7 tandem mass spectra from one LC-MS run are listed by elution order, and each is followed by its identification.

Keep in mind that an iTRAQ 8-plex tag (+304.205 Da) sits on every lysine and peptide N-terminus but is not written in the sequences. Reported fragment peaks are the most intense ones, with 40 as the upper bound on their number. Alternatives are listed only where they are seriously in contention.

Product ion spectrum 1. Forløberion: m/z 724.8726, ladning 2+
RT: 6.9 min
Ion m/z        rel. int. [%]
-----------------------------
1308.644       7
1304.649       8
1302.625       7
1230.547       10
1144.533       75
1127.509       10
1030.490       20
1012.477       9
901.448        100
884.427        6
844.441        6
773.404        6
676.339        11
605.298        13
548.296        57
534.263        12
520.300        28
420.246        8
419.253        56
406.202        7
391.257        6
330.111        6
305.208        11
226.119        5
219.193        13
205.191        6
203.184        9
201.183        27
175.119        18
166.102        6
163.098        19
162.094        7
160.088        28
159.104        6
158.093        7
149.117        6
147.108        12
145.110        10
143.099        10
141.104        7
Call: NEPQAAGASSGR
ID confidence: near certain
Competing matches: none
Intensity explained: 55%; Taxon: Acanthochromis polyacanthus
Annotation: 158.093 [y_1-NH3], 175.119 [y_1], 226.119 [PQ internal], 391.257 [a_1], 406.202 [y_4], 419.253 [b_1], 520.300 [a_2], 534.263 [y_6], 548.296 [b_2], 605.298 [y_7], 676.339 [y_8], 773.404 [b_4], 844.441 [b_5], 884.427 [y_10-NH3], 901.448 [y_10], 1012.477 [y_11-H2O], 1030.490 [y_11]

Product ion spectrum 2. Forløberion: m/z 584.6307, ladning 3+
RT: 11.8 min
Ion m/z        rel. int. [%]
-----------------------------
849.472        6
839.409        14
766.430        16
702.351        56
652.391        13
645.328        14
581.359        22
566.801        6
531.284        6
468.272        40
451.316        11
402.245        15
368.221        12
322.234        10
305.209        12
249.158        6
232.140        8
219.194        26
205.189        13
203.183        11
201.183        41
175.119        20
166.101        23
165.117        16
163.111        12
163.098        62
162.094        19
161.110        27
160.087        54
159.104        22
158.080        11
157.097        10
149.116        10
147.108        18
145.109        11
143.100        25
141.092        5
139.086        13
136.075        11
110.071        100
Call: YIANM[+15.9949]HGNEAVGR
ID confidence: near certain
Competing matches: none
Intensity explained: 44%; Taxon: Acanthochromis polyacanthus
Annotation: 110.071 [Imm-H], 136.075 [Imm-Y], 157.097 [VG internal], 175.119 [y_1], 232.140 [y_2], 305.209 [cleaved tag], 402.245 [y_4], 468.272 [b_1], 531.284 [y_5], 581.359 [b_2], 645.328 [y_6], 652.391 [b_3], 702.351 [y_7], 766.430 [b_4], 839.409 [y_8], 849.472 [b_5-CH4SO]

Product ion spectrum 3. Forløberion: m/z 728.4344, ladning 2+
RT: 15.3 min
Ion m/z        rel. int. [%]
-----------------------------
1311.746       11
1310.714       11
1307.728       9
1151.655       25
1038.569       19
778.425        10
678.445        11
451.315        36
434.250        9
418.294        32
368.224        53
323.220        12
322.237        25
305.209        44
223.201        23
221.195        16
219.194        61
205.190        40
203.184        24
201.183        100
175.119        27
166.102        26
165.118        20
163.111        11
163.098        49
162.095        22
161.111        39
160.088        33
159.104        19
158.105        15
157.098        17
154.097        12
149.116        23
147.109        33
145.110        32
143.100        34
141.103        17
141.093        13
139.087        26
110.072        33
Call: IGSTDNIK
ID confidence: very likely
Competing matches: none
Intensity explained: 14%
Annotation: 305.209 [cleaved tag], 418.294 [b_1], 451.315 [y_1], 678.445 [y_3], 778.425 [b_5], 1038.569 [y_7]

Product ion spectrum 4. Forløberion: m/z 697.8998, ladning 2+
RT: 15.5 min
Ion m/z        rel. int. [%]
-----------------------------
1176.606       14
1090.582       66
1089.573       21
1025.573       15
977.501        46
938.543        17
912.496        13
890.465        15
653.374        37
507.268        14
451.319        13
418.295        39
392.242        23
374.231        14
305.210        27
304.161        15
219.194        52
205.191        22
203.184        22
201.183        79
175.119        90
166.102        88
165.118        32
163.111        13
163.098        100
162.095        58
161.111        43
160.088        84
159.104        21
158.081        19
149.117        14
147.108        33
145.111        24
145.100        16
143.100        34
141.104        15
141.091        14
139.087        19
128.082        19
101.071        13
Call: LSGTGSAGATIR
ID confidence: very likely
Competing matches: none
Intensity explained: 18%; Taxon: Acanthochromis polyacanthus
Annotation: 175.119 [y_1], 305.210 [cleaved tag], 418.295 [b_1], 890.465 [y_10], 977.501 [y_11], 1089.573 [b_10-H2O]

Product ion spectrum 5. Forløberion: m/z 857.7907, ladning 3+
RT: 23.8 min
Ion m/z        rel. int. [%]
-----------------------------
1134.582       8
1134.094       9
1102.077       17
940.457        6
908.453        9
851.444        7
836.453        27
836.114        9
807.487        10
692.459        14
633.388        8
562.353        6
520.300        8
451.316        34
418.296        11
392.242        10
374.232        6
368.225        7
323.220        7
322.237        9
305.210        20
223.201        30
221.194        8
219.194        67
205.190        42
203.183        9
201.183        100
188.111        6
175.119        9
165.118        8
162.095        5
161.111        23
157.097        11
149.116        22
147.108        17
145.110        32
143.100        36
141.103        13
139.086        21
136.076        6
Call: SQLM[+15.9949]IERDNIEDDLQK
ID confidence: very likely
Competing matches: none
Intensity explained: 20%; Taxon: Acanthochromis polyacanthus
Annotation: 305.210 [cleaved tag], 392.242 [b_1], 451.316 [y_1], 520.300 [b_2], 562.353 [y_2-NH3], 633.388 [b_3], 692.459 [y_3], 807.487 [y_4], 836.453 [p-CH4SO^3], 940.457 [b_13^2]

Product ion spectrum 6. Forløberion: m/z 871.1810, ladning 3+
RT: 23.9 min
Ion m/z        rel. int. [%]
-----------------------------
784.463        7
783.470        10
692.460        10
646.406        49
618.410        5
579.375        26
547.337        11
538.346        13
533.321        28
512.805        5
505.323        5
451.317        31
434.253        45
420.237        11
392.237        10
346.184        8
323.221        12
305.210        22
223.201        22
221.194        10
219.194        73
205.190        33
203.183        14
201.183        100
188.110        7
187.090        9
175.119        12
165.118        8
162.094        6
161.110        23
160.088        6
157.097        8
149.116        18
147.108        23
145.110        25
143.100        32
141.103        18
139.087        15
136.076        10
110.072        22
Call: EVLPALETNKEQISK
ID confidence: very likely
Competing matches: none
Intensity explained: 25%; Taxon: Acanthochromis polyacanthus
Annotation: 305.210 [cleaved tag], 434.253 [b_1], 451.317 [y_1], 505.323 [a_2], 533.321 [b_2], 538.346 [y_2], 618.410 [a_3], 646.406 [b_3]

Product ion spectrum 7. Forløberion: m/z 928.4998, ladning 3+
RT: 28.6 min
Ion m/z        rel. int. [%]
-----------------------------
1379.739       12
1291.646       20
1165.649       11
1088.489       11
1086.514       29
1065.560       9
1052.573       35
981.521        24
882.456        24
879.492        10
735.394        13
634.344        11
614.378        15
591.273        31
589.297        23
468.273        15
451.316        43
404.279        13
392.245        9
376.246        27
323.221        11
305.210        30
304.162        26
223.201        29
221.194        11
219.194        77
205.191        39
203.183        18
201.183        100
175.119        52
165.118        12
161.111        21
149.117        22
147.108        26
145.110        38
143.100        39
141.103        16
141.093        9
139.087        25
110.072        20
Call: SQNTFVAIVDLPEGEHQYK
ID confidence: near certain
Competing matches: none
Intensity explained: 31%; Taxon: Acanthochromis polyacanthus
Annotation: 110.072 [Imm-H], 305.210 [cleaved tag], 392.245 [b_1], 451.316 [y_1], 589.297 [y_7-NH3^2], 614.378 [y_2], 634.344 [b_3], 735.394 [b_4], 879.492 [y_4], 882.456 [b_5], 981.521 [b_6], 1052.573 [b_7], 1065.560 [y_6], 1165.649 [b_8], 1291.646 [y_8], 1379.739 [b_10]

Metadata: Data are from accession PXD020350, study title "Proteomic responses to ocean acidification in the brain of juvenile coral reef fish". Sample: Acanthochromis polyacanthus. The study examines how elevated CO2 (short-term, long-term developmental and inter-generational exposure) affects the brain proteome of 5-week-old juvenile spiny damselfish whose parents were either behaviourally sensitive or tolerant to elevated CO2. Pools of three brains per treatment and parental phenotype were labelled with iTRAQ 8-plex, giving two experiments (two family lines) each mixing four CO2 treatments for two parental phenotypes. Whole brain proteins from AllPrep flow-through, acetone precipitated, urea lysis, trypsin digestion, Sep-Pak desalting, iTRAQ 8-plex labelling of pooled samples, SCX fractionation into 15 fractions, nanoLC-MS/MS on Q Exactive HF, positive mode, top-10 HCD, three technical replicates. Experimental condition: material: whole brain; time: juvenile, 5 weeks old; extract: protein, tryptic peptides, SCX fractionated; mixed channels: control and elevated CO2 (short-term, long-term, inter-generational) for sensitive and tolerant parental phenotypes. Cleavage enzyme: trypsin. The experiment used Q Exactive HF as its mass spectrometer.